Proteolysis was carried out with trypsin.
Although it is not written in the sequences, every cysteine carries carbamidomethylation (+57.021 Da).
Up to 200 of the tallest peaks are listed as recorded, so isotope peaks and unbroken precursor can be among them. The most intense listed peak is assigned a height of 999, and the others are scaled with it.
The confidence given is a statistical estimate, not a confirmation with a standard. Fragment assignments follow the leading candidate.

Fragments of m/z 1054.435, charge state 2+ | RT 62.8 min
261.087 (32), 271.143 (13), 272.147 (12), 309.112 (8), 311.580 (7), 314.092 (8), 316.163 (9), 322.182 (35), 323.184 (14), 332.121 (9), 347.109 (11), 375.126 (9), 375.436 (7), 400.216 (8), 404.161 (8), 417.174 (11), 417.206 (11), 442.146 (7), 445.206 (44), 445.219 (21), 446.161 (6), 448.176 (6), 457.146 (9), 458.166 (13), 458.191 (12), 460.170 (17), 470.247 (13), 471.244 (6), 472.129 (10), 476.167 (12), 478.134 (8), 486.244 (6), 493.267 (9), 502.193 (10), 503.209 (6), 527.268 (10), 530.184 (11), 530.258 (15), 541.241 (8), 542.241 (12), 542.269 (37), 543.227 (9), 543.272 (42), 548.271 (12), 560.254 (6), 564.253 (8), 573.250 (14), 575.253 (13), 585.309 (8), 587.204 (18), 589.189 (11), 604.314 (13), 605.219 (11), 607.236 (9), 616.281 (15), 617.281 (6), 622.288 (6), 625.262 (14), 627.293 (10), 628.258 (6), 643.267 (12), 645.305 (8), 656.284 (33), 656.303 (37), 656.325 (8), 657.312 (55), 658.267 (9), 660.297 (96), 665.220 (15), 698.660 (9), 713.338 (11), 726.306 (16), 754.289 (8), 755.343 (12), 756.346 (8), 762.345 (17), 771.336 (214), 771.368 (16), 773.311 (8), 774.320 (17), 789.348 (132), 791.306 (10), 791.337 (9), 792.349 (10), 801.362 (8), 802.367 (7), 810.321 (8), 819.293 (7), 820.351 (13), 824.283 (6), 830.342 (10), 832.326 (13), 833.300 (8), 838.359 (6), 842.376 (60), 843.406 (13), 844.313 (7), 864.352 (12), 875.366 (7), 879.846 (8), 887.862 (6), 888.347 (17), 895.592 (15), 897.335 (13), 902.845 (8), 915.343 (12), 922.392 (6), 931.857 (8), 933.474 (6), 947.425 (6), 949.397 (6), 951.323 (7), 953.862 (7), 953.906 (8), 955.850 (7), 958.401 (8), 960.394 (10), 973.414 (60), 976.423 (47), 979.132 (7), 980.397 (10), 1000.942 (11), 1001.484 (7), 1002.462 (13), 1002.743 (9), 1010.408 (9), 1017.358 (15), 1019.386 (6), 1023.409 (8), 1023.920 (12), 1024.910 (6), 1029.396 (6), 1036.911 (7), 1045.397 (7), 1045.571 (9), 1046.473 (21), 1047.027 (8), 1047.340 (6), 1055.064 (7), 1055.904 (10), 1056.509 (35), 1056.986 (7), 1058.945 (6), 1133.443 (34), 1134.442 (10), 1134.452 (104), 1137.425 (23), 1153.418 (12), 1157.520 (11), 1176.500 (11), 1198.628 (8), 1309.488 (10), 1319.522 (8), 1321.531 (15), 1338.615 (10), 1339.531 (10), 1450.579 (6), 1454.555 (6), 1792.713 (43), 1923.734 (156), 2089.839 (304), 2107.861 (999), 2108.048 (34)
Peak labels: y2 +FR = 322.182, y4 +GY = 542.269, y5 +N = 656.303, y6 +D = 771.336, y7 +A = 842.376, y8 +M = 973.414, y9 +C = 1133.443, y10 +W = 1319.522, y13(2+) +NTE = 832.326, y14 +E = 1792.713, y15 +M = 1923.734, b3 +AIM = 316.163, b4 +E = 445.206, b6 +NT = 660.297, b7 +E = 789.348, y14-H2O(2+) = 887.862, y14-NH3(2+) = 888.347, y15-NH3(2+) = 953.862, y16-NH3(2+) = 1010.408, b5-H2O = 541.241, b6-NH3 = 643.267, b8-NH3 = 958.401, parent = 2107.861, TEW internal = 417.174, y2+i = 323.184, y9+i = 1134.442
Proposed sequence: AIMENTEWCMADNGYFR, 99%
PTMs: only the fixed ones | Molecular formula: C90H130N24O29S3 | Calculated monoisotopic mass: 2106.8598 Da | Matched intensity: 52% | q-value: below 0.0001 | Order not shown by the fragments: A1-I2, N5-T6, G14-Y15, F16-R17